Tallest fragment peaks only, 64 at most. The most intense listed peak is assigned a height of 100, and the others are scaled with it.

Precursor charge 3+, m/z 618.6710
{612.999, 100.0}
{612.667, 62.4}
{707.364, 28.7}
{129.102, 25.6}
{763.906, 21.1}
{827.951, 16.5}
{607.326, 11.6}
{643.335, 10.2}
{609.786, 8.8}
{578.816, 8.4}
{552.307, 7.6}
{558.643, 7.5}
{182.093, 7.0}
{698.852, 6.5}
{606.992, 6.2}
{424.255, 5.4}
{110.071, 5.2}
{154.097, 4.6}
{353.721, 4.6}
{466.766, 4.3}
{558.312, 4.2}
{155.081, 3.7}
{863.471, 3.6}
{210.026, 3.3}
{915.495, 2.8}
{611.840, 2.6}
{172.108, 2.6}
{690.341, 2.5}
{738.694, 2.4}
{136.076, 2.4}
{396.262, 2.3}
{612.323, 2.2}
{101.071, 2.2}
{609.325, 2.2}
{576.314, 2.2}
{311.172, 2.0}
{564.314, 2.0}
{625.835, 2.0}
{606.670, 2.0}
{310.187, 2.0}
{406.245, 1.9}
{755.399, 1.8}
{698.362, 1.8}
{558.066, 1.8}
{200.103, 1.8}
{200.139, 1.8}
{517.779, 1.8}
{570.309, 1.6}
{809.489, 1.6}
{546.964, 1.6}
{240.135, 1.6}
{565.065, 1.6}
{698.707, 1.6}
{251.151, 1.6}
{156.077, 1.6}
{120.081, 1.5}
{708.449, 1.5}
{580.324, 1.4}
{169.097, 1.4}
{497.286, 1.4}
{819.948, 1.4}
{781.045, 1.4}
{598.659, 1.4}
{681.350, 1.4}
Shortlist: {"QAKIQESHPELRRVY": "99%"}
Mods: none
Monoisotopic mass: 1852.9908 Da
Precursor mass error: +0.2 ppm
Cleavages seen: 8 of 14
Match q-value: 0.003
Protein match: Sideroflexin-1 (SFXN1, Q9H9B4)
Organism: Homo sapiens
Order not fixed by the main ion series: S7-H8, P9-E10, L11-Y15
Annotated peaks:
ion	m/z
a1	101.07
immonium H	110.07
immonium Y	136.08
a2	172.11
b2-H2O	182.09
b2	200.10
int AK	200.14
b3-H2O	310.19
b3-NH3	311.17
y5^2	353.72
b4-NH3	424.26
y7^2	466.77
y13^3	552.31
y9^2	578.82
p-H2O^3	612.67
p-NH3^3	613.00
y10^2	643.34
b6-NH3	681.35
y11-H2O^2	698.36
y11-NH3^2	698.85
y11^2	707.36
y12-NH3^2	755.40
y12^2	763.91
y13^2	827.95
y14^2	863.47
y7-NH3	915.50

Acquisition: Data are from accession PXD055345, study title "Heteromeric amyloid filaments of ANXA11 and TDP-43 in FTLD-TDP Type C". The sample was taken from Homo sapiens. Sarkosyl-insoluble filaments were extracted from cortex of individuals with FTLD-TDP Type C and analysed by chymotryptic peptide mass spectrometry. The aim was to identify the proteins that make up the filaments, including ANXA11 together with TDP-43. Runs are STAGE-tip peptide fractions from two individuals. Experimental condition: material: prefrontal cortex, sarkosyl-insoluble filament extract; clinical group: FTLD-TDP type C; extract: sarkosyl-insoluble, chymotrypsin digest; fraction: 3. Digestion: chymotrypsin. Data were collected with HCD fragmentation on Q Exactive Plus.